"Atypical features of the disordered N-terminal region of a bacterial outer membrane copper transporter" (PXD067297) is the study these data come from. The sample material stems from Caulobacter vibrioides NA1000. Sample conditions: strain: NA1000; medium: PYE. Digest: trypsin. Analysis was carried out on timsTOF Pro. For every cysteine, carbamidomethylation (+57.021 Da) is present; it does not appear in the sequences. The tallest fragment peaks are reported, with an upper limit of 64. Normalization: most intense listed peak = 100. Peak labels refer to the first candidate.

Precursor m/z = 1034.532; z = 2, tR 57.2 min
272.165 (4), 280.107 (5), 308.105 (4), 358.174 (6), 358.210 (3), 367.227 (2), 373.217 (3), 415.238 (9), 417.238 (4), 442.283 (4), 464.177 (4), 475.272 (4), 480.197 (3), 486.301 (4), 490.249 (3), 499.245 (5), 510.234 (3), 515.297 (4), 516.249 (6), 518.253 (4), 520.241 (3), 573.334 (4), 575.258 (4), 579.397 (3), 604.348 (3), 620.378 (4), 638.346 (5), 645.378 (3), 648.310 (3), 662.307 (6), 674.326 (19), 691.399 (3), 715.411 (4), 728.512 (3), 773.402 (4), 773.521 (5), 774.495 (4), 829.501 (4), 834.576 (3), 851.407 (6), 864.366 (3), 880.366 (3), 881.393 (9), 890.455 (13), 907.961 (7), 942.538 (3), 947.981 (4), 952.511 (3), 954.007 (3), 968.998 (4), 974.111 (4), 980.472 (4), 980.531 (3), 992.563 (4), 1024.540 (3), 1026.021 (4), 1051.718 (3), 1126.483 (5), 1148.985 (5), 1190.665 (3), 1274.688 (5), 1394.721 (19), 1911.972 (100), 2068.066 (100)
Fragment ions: none made
Suggested sequence: unassigned
Neutral mass: 2067.049 Da